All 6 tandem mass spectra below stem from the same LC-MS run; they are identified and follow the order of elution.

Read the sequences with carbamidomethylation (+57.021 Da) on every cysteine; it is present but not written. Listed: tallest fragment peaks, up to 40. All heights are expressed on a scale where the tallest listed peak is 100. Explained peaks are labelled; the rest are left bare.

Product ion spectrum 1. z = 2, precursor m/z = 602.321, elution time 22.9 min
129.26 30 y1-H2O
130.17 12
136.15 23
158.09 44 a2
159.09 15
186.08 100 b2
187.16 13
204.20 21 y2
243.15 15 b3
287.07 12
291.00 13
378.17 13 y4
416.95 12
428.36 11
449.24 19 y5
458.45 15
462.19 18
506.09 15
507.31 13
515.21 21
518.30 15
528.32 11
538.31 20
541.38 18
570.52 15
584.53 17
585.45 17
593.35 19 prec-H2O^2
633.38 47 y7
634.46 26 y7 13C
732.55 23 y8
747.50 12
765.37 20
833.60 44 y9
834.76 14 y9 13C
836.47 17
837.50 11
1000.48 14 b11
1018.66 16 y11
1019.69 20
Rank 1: NAGQTVALASSGK
ID confidence: 99%
Runners-up: none

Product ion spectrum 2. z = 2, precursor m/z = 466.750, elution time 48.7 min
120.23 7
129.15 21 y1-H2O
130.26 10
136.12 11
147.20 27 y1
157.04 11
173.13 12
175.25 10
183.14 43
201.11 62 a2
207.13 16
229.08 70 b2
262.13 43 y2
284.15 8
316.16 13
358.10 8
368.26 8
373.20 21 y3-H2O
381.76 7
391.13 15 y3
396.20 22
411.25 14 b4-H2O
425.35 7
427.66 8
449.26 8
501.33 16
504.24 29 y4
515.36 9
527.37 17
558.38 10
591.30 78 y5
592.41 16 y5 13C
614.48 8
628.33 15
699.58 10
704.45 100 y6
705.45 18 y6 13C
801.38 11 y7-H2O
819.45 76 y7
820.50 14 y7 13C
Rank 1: IDLSLEDK
ID confidence: 99%
Runners-up: none

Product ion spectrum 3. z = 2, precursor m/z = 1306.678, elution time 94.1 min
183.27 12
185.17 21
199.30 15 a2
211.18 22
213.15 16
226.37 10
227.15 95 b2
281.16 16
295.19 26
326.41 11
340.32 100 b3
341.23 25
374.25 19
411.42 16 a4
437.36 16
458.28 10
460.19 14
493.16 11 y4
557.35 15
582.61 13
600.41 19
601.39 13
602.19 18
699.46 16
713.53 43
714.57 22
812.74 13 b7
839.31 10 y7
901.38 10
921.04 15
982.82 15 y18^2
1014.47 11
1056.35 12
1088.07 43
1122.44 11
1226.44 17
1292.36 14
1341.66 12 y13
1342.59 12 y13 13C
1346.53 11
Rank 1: ILLVPLYPQYAAATSATACDQAFK
ID confidence: 90%
Runners-up: none

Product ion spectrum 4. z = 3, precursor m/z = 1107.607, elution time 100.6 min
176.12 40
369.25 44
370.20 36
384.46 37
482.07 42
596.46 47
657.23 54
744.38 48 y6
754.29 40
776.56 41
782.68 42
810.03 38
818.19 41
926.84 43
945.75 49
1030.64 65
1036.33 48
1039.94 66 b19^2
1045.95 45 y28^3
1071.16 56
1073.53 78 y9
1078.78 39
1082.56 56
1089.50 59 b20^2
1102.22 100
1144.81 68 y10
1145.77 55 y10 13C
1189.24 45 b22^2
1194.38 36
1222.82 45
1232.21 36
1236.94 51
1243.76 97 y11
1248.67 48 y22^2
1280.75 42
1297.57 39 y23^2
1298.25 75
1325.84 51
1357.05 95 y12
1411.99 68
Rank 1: ADVTINIVEVRKPEIDATLVAESIAQQLER
ID confidence: 90%
Runners-up: none

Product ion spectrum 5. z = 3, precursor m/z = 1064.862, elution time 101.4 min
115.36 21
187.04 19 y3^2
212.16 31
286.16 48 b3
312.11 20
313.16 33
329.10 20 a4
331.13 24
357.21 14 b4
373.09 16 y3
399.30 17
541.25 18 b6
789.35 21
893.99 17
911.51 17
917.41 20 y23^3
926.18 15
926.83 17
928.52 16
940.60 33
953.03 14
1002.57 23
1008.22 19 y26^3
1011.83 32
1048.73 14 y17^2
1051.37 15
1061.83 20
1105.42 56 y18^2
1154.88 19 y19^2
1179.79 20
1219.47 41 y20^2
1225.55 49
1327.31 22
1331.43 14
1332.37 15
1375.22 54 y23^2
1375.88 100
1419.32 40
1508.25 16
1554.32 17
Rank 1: GIDASPTNEVLIEESVLGWKEYEMEVVR
ID confidence: 90%
Runners-up: none

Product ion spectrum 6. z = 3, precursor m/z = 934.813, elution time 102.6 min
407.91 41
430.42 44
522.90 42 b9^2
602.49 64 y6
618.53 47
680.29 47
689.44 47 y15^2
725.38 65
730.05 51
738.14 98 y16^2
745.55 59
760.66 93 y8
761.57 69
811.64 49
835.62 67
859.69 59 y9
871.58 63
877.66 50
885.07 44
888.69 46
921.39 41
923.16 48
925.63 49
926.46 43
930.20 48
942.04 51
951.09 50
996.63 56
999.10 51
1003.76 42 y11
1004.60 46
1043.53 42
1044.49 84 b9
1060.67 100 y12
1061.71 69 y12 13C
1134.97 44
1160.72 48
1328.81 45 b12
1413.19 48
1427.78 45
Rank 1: MRPGDWVMAIGNPFGLGGSVSAGIVSAR
ID confidence: 90%
Runners-up: none

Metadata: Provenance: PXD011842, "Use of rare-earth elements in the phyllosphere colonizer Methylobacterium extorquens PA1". Species of origin: Methylorubrum extorquens PA1. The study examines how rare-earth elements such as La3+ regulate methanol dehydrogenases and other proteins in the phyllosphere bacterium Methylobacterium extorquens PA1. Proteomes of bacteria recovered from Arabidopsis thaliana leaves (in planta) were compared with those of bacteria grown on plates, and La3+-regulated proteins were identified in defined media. Sample details: strain: PA1; material: bacterial cells. Peptides were generated by digestion with trypsin. MS instrument: Orbitrap Fusion | fragmentation: HCD. Fragment m/z values are accurate only to about 0.5.